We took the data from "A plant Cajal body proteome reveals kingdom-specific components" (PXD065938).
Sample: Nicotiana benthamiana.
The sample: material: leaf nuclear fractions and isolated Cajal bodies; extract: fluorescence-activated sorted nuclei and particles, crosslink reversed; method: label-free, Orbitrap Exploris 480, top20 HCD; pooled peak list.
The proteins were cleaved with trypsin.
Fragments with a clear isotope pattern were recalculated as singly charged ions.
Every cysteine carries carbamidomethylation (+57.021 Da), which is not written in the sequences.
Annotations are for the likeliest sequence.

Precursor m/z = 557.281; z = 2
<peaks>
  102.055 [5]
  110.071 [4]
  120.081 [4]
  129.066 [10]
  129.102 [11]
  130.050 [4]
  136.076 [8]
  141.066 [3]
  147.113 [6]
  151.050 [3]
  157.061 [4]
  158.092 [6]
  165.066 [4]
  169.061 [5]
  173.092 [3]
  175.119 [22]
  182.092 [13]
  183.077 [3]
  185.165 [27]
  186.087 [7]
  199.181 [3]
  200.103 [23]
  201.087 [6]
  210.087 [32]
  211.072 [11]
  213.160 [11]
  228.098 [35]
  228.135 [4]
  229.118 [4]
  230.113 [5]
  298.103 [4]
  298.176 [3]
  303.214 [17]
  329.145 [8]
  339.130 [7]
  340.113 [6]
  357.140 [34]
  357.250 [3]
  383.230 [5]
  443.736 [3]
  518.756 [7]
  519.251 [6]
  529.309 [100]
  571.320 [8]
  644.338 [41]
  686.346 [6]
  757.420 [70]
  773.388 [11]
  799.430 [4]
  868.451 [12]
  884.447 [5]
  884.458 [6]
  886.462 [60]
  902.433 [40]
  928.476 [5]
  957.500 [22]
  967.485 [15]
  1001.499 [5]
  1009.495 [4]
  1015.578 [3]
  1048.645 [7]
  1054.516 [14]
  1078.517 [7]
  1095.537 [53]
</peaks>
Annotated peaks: 175.119 is y1 +R, 303.214 is y2 +K, 529.309 is y4 +PE, 644.338 is y5 +D, 757.420 is y6 +L, 886.462 is y7 +E, 443.736 is y7++, 957.500 is y8 +A, 157.061 is b1 +[+42.0106]-N, 228.098 is b2 +A, 357.140 is b3 +E, 158.092 is y1-NH3, 868.451 is y7-H2O, 210.087 is b2-H2O, 211.072 is b2-NH3, 339.130 is b3-H2O, 340.113 is b3-NH3, 129.066 is a1, 200.103 is a2, 329.145 is a3, 173.092 is int(AE-CO), 183.077 is int(AE-H2O), 201.087 is int(AE), 229.118 is int(LD), 102.055 is imm E
ID: [+42.0106]-NAELDPEKR 0.55
Neutral mass: 1112.547 Da